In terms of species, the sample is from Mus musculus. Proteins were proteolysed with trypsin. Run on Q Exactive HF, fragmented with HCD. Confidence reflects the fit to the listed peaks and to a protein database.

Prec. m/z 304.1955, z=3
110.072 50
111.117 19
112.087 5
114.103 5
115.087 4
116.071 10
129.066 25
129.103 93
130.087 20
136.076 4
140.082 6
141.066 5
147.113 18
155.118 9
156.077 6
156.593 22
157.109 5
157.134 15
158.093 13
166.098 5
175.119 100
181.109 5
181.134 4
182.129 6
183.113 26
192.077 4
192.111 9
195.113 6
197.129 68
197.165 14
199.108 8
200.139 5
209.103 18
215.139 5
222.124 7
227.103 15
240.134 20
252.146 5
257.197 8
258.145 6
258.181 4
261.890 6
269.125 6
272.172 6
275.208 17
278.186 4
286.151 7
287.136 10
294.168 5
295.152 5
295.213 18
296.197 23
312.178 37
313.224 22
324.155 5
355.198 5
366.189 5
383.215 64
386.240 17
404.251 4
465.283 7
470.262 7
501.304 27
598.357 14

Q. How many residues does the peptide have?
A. A total of 8 residues.

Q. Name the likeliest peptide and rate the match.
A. KALPPEKK (confidence 0.99)

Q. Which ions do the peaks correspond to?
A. 129.103 y1-H2O, 197.129 b4-NH3^2+, 501.304 y4, 183.113 b2-NH3, 296.197 b3-NH3, 313.224 b3, 130.087 y1-NH3, 295.213 b3-H2O, 147.113 y1, 275.208 y2, 386.240 y3-H2O, 598.357 y5, 257.197 y2-H2O, 182.129 b2-H2O, 324.155 internal-PPE, 200.139 b2, 355.198 internal-PEK, 258.181 y2-NH3, 404.251 y3

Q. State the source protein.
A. Heterogeneous nuclear ribonucleoprotein U (Hnrnpu, Q8VEK3), residues 651 to 658.